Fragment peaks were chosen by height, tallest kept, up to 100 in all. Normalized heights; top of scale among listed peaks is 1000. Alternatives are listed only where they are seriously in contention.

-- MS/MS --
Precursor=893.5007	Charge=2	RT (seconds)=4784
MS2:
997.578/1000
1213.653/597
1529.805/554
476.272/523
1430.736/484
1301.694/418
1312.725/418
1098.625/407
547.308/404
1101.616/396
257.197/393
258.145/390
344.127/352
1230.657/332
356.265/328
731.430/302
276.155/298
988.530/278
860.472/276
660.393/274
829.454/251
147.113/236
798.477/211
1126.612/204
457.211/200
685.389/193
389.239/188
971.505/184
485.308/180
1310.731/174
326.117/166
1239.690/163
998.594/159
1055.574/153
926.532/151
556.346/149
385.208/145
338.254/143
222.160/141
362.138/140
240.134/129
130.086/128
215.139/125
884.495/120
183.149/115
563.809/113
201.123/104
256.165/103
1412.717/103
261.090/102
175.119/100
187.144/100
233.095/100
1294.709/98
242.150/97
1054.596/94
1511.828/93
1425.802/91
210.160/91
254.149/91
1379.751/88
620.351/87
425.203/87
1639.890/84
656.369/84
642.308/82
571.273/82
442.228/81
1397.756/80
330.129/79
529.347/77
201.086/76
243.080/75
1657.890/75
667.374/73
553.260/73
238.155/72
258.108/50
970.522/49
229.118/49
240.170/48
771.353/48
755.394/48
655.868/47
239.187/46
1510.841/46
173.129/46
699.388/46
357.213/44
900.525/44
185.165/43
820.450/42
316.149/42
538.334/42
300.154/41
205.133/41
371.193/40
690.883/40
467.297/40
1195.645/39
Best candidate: KKVEAELQEALASLEK (confidence 99%)
Mods: none; Chemical formula: C78H136N20O27; Theoretical neutral mass: 1784.9884 Da; Precursor error: -0.9 ppm; Cleavages seen: 15 of 15; Source protein: ATP synthase subunit b', chloroplastic (KK1_035149, A0A151RLH1); Protein positions: 171-186; Organism: Cajanus cajan; Neutral mass: 1784.987 Da
Fragment annotation: 130.09 (y1-NH3); 147.11 (y1); 173.13 (SL-CO internal); 201.09 (EA internal); 201.12 (SL internal); 229.12 (VE internal); 239.19 (b2-H2O); 240.17 (b2-NH3); 242.15 (LQ internal); 256.17 (ALA internal); 257.20 (b2); 258.11 (QE internal); 258.15 (y2-H2O); 276.16 (y2); 300.15 (VEA internal); 330.13 (EAE internal); 338.25 (b3-H2O); 356.27 (b3); 357.21 (KVE internal); 371.19 (ELQ internal); 385.21 (EALA internal); 389.24 (y3); 442.23 (AELQ internal); 467.30 (b4-H2O); 476.27 (y4); 485.31 (b4); 538.33 (b5-H2O); 547.31 (y5); 556.35 (b5); 563.81 (b10 2+); 620.35 (b11 2+); 655.87 (b12 2+); 660.39 (y6); 667.37 (b6-H2O); 685.39 (b6); 699.39 (b13 2+); 731.43 (y7); 798.48 (b7); 820.45 (b15 2+); 829.45 (y15 2+); 860.47 (y8); 884.50 (prec-H2O 2+); 926.53 (b8); 970.52 (y9-H2O); 971.51 (y9-NH3); 988.53 (y9); 1055.57 (b9); 1101.62 (y10); 1126.61 (b10); 1230.66 (y11); 1239.69 (b11); 1301.69 (y12); 1310.73 (b12); 1379.75 (b13-H2O); 1397.76 (b13); 1412.72 (y13-H2O); 1430.74 (y13); 1510.84 (b14); 1529.81 (y14); 1639.89 (b15); 1657.89 (y15)
Likely also present: EMTIVDTPGTNVILQR/2 at m/z 893.97, with 175.12 (y1); 261.09 (b2); 362.14 (b3); 529.35 (y4); 900.53 (y8); 997.58 (y9); 1098.63 (y10); 1213.65 (y11); 1312.73 (y12); 1425.80 (y13)

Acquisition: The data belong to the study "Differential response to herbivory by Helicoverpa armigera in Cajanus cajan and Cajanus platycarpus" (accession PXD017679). Species of origin: Cajanus cajan. Leaf protein extraction, FASP digestion with trypsin, C18 stage-tip cleanup, LC-MS/MS on Q Exactive HF. Conditions of this sample: material: leaf. Enzyme used for proteolysis: trypsin. The peptides were measured on Q Exactive HF.